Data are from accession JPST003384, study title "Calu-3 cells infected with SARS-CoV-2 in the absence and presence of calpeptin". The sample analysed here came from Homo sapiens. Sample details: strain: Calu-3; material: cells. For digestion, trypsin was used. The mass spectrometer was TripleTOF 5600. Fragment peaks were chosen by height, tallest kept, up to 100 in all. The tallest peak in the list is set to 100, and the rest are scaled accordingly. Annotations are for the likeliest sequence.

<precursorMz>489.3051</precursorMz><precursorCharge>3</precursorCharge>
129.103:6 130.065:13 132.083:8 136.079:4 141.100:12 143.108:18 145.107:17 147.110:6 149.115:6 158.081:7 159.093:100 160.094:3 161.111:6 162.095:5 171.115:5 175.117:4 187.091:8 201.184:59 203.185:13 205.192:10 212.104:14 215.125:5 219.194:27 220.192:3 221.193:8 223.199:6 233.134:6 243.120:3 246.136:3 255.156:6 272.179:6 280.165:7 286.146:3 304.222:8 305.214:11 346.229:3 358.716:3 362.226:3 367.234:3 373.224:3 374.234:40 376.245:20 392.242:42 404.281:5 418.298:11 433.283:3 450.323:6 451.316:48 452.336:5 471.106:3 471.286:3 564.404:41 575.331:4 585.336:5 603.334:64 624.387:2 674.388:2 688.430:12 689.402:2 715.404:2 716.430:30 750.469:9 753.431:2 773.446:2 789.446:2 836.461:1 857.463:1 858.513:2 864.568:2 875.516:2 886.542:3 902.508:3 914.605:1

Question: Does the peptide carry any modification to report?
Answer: Yep: an iTRAQ 8-plex tag on the N-terminus and an iTRAQ 8-plex tag on K7.

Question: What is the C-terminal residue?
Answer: K, that is, lysine.

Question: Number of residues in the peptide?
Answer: Its length is 7 residues.

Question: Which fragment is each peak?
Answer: y1 +K(itraq8) (451.32); y2 +L (564.40); y3 +W (750.47); b1 +(itraq8)-S (392.24); b3 +PN (603.33); b4 +L (716.43); b5 +W (902.51); y3-NH3++ (367.23); b2-H2O (471.29); b3-H2O (585.34); a4 (688.43); int PN (212.10); immonium W (159.09); tag ion (305.21)

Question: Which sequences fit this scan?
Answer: (itraq8)-SPNLWLK(itraq8) (prob. 95%)

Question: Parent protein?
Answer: DNA-dependent protein kinase catalytic subunit (PRKDC, P78527), residues 1203 to 1209.

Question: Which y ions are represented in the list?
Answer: y1, y2 and y3.

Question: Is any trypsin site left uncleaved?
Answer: No, none.